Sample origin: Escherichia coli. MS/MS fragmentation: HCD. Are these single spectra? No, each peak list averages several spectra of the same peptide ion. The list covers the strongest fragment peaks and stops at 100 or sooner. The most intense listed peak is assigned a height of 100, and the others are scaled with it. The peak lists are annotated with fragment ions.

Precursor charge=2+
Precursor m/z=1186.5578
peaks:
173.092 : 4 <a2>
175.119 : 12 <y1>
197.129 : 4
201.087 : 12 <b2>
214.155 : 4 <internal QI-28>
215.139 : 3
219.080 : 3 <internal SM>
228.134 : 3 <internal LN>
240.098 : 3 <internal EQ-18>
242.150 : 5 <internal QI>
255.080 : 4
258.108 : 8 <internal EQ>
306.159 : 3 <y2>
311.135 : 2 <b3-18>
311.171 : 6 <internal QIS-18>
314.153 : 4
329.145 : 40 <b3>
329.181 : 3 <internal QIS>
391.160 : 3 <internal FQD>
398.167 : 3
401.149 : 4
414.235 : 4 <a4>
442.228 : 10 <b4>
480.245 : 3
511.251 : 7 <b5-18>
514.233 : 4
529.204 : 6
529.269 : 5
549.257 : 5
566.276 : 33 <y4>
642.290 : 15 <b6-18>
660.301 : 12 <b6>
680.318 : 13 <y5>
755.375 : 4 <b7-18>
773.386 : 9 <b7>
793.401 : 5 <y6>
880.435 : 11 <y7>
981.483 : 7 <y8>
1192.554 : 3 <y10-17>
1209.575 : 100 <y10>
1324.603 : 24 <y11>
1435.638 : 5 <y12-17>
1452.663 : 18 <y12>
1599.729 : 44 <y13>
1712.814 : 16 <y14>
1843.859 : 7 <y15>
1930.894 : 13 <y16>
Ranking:
1) AEQISMIFQDPMTSLNPYMR: 99%
Modified residues: none
Monoisotopic mass: 2371.1011 Da
Share of listed intensity explained: 91%
Bond coverage: 16 of 19
Protein: Oligopeptide transport ATP-binding protein OppD (oppD, P76027)
Protein positions: 103-122
Species: Escherichia coli